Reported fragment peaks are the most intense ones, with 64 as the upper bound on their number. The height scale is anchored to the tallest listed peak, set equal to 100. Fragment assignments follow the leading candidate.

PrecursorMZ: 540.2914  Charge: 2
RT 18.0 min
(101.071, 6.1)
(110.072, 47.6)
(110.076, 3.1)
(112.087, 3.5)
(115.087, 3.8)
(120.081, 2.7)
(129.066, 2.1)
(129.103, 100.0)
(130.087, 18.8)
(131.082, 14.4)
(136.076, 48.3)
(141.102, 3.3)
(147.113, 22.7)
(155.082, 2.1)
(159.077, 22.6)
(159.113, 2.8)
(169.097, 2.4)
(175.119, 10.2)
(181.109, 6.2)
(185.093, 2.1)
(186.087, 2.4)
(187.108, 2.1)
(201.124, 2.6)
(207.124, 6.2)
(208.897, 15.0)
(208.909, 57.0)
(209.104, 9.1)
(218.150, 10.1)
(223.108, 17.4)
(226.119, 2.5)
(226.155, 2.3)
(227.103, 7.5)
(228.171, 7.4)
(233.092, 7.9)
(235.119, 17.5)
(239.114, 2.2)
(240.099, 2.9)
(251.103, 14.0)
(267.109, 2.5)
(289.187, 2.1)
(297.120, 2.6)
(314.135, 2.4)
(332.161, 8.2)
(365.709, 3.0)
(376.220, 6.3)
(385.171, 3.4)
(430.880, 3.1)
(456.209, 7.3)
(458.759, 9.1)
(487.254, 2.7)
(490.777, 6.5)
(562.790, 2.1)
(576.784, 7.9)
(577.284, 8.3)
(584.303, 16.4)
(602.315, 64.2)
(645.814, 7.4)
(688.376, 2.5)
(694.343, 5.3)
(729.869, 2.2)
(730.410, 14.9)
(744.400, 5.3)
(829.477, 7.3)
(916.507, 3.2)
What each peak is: y1-H2O at 129.103, y1-NH3 at 130.087, Imm-Y at 136.076, y1 at 147.113, y2-NH3 at 201.124, y2 at 218.150, a2 at 223.108, b2-H2O at 233.092, b2 at 251.103, y3 at 289.187, int(PES) at 314.135, b3-H2O at 332.161, y7++ at 365.709, y4 at 376.220, int(PESA) at 385.171, int(PESAA) at 456.209, y9++ at 458.759, y5-H2O at 487.254, y6-H2O at 584.303, y6 at 602.315, y7 at 730.410, y8 at 829.477, y9 at 916.507
Best candidate: YSVKPESAAK, probability 99%
Modified residues: none | Molecular formula: C48H78N12O16 | Precursor mass error: +2.2 ppm | Intensity explained: 55% | From protein: Large ribosomal subunit protein uL22 (BOX15_Mlig017908g1, A0A267DDW6) | Taxon: Macrostomum lignano | Neutral mass: 1078.568 Da | Stretches of unproven order: P5-E6

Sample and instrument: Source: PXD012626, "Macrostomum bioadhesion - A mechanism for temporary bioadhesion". Organism: Macrostomum lignano. Experimental condition: strain: DV1; material: tail tissue; extract: deglycosylated. The proteins had been digested by trypsin. Mass spectrometer Q Exactive, fragmentation HCD.